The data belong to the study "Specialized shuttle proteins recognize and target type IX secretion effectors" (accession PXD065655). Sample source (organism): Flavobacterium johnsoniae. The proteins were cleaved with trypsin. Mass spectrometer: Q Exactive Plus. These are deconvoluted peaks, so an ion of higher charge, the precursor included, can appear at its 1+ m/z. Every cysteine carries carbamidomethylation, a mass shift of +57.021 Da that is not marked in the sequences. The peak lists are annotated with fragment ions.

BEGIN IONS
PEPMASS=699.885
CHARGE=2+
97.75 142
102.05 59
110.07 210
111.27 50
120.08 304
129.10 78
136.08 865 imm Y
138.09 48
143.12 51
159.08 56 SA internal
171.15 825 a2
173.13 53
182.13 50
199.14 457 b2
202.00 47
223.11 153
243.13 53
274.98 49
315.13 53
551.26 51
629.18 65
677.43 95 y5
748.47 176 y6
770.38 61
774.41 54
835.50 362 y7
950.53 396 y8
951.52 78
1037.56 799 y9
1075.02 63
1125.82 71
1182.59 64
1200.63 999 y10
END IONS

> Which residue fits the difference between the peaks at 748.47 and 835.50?
The distance between the peaks is 87.03, which fits the residue mass of serine (S), 87.03.

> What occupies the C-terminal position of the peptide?
R, arginine.

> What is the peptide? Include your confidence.
VVYSN[Deamidated]SAYLLLR
Reliability: confident, 99%

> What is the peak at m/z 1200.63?
At m/z 1200.63 the ion is y10, which denotes the last 10 residues (YSNSAYLLLR), charge 1+.